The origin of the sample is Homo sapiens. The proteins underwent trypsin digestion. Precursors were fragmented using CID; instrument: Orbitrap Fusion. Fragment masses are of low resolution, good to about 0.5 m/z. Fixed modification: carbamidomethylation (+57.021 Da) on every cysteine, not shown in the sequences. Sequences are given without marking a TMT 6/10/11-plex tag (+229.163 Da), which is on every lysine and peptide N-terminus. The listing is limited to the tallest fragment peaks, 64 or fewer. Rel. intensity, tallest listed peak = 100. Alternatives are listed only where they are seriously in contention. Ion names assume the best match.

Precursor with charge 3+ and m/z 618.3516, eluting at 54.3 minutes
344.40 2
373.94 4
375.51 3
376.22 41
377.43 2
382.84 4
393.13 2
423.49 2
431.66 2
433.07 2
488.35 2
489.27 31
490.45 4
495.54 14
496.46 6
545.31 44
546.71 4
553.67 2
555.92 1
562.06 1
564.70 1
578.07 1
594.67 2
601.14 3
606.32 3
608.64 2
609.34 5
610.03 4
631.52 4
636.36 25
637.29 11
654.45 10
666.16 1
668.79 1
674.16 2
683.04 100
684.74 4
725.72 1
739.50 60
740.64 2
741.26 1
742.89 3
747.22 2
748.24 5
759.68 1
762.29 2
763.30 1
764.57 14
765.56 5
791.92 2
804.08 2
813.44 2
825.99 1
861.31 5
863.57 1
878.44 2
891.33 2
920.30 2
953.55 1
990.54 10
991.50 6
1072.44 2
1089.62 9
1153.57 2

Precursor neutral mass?
1852.033 Da; that is (m/z − 1.00728) times 3.

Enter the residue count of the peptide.
The peptide has 11 residues.

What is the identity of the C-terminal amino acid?
K (lysine).

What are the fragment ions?
y1 376.22; y2 489.27; y3 636.36; y4 764.57; y4^2+ 382.84; b4 748.24; b5 861.31; b6 990.54; b6^2+ 495.54; b7 1089.62; b7^2+ 545.31; b8^2+ 609.34; b9^2+ 683.04; b10^2+ 739.50; b7-NH3 1072.44; y2 isotope 490.45; y3 isotope 637.29; y4 isotope 765.56; b6 isotope 991.50

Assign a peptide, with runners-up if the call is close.
1) NMSWIEVQFLK 99%